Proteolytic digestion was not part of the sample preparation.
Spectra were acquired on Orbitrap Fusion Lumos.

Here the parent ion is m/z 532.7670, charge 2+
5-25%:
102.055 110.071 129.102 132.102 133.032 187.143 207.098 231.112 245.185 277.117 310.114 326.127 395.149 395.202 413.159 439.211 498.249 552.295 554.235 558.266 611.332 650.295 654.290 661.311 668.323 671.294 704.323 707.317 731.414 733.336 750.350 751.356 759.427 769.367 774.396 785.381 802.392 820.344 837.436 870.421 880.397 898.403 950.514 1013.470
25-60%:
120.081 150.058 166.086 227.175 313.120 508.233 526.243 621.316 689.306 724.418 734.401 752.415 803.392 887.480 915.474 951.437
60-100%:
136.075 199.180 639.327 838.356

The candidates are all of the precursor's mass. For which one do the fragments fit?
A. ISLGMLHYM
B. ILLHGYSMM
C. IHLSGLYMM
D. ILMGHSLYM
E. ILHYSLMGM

D (ILMGHSLYM). Count the b and y ions that match: 5 for A, 5 for B, 3 for C, 11 for D and 5 for E.

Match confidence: firm, 99%
Fragment matches:
110.071 → immonium H
136.075 → immonium Y
150.058 → y1
199.180 → a2
227.175 → b2
313.120 → y2
326.127 → internal-MGH
395.202 → internal-GHSL
413.159 → internal-MGHS
439.211 → internal-LMGH
552.295 → b5
611.332 → a6
621.316 → b6-H2O
639.327 → b6
650.295 → y5
689.306 → y6-H2O
707.317 → y6
724.418 → a7
734.401 → b7-H2O
752.415 → b7
820.344 → y7-H2O
838.356 → y7
887.480 → a8
915.474 → b8
951.437 → y8